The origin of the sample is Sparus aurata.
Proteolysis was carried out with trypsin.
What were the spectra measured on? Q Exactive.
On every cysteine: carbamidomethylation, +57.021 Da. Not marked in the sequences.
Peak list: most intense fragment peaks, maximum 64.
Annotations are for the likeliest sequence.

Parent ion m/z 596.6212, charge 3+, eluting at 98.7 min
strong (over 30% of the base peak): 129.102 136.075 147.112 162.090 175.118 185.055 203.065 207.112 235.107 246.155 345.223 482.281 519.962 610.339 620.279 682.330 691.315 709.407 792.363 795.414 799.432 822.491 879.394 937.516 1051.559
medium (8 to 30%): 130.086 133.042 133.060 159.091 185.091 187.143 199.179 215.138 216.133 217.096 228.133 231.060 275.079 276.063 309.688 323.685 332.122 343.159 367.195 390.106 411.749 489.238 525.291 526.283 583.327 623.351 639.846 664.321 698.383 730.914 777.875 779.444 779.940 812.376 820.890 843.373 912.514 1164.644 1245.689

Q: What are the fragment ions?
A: 133.042 (Imm-C(cam)); 175.118 (y1); 207.112 (a2); 217.096 (b2-H2O); 235.107 (b2); 332.122 (b3-H2O); 343.159 (LND internal); 345.223 (y3); 390.106 (DCN internal); 411.749 (y7^2+); 482.281 (y4); 526.283 (y9^2+); 610.339 (y5); 639.846 (y11^2+); 709.407 (y6); 812.376 (y14-NH3^2+); 820.890 (y14^2+); 822.491 (y7); 937.516 (y8); 1051.559 (y9); 1164.644 (y10)

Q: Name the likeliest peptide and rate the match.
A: FSDCNLNDLVQHGLR [99%]
Probable second peptide in the scan: DDPSKPVHLTAFLGYK (3+), giving 147.112 (y1); 231.060 (b2); 367.195 (y3); 698.383 (y6); 799.432 (y7); 912.514 (y8); 1245.689 (y11)